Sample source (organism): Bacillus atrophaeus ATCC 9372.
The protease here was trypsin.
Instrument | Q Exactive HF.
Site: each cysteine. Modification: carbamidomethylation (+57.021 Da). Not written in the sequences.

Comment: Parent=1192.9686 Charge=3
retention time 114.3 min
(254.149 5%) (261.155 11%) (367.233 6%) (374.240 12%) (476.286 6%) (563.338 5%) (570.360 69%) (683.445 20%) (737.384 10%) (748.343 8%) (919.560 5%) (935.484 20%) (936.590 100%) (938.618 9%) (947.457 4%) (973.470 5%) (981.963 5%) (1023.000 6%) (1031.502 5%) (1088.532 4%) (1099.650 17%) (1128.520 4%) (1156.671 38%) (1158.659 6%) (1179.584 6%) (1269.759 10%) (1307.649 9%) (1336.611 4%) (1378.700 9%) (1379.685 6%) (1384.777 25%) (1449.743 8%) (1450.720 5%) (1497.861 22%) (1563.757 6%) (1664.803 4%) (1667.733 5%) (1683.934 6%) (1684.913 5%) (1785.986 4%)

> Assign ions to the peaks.
254.149 internal PGV, 261.155 y2, 367.233 internal PGVL, 374.240 y3, 476.286 b4, 570.360 y5, 683.445 y6, 737.384 b7, 919.560 y9-NH3, 935.484 b9, 936.590 y9, 947.457 b19++, 981.963 b20-H2O++, 1031.502 b21-H2O++, 1088.532 b22-NH3++, 1099.650 y10, 1156.671 y11, 1179.584 b11, 1269.759 y12, 1307.649 b13, 1378.700 b14, 1384.777 y13, 1449.743 b15, 1497.861 y14, 1563.757 b16, 1664.803 b17

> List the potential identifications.
SKIFSSSPTPFGAAANTQTSVIDLGYPGVLPVLNK
P(correct): 99%

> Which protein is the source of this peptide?
Aspartyl/glutamyl-tRNA(Asn/Gln) amidotransferase subunit B (gatB, A0ABM5LTF7), residues 19 to 53.